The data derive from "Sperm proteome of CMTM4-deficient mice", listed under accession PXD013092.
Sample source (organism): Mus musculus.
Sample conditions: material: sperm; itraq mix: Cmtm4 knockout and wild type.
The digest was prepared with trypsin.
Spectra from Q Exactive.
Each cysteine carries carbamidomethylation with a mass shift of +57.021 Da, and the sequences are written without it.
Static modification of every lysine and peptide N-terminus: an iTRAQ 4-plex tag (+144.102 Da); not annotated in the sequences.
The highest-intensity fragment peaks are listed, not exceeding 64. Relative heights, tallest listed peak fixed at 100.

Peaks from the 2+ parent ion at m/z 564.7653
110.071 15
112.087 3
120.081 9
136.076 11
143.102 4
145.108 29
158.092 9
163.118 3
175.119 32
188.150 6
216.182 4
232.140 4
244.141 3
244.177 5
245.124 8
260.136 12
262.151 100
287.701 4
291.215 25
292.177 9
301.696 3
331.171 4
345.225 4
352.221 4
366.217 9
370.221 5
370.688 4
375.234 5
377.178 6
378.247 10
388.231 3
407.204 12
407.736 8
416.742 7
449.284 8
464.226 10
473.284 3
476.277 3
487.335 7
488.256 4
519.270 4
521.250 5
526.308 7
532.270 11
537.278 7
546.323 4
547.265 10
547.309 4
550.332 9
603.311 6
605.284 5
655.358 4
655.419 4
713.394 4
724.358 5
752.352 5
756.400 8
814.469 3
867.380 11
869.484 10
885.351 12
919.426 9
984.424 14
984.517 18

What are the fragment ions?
{"262.151": "y2", "175.119": "y1", "145.108": "whole tag", "885.351": "y8", "867.380": "b7", "158.092": "y1-NH3", "120.081": "Imm-F", "245.124": "y2-NH3", "377.178": "y3", "605.284": "b5", "724.358": "a6", "244.177": "b1", "370.221": "b3-H2O", "752.352": "b6", "216.182": "a1", "388.231": "b3", "112.087": "Imm-R-NH3", "244.141": "y2-H2O"}

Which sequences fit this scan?
VGSCGFN[+0.9840]SR
Assignment confidence: 0.99

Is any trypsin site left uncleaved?
Missed sites: 0.

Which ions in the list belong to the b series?
b1, b3, b5, b6 and b7.